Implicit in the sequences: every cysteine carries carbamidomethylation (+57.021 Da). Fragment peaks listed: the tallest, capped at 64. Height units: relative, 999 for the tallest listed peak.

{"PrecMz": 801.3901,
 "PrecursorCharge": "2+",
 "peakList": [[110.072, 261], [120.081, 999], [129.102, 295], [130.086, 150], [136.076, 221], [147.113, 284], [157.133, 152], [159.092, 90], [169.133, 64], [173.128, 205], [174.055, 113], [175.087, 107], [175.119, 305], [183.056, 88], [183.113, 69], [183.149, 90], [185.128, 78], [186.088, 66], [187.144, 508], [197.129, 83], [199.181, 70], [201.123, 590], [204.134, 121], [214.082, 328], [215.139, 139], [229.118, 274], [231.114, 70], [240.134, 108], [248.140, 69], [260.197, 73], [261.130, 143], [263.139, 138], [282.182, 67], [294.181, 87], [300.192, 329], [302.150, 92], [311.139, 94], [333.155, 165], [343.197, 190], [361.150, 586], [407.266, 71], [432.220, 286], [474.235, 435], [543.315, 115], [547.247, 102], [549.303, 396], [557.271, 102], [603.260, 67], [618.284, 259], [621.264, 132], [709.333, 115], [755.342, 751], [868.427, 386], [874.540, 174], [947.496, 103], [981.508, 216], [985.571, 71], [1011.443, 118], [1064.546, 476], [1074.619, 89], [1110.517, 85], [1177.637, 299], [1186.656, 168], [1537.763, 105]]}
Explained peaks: 175.119 (y1+ +R), 432.220 (y3+ +QE), 547.247 (y4+ +D), 618.284 (y5+ +A), 755.342 (y6+ +H), 868.427 (y7+ +L), 981.508 (y8+ +L), 214.082 (b2+ +[Formyl]-NA), 361.150 (b3+ +F), 474.235 (b4+ +L), 621.264 (b5+ +M[Oxidation]), 1064.546 (y9-CH4SO+), 1177.637 (y10-CH4SO+), 557.271 (b5-CH4SO+), 603.260 (b5-H2O+), 186.088 (a2+), 333.155 (a3+), 110.072 (immonium H), 120.081 (immonium F)
Sequence: [Formyl]-NAFLM[Oxidation]LLHADQER
Chance of being right: 0.90
Runners-up: none in contention
PTMs: formylation on the N-terminus and oxidation on M5
Molecular formula: C69H108N20O22S
Monoisotopic mass: 1600.7668 Da
Mass error: -0.7 ppm
Explained intensity: 48%
Cleavages seen: 10 of 12
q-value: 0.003
Order not fixed by the main ion series: N1-A2, Q11-E12

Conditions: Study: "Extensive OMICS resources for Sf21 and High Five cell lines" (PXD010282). The study's record names Spodoptera frugiperda and Trichoplusia ni. Conditions of this sample: strain: Sf21; material: cells; extract: tryptic peptides, high pH reversed-phase prefractionated; method: MaxQuant Andromeda peak list, HCD FTMS. Peptides were generated by digestion with trypsin. Multiply charged fragments may be listed at their singly charged m/z, since the data were charge-deconvoluted.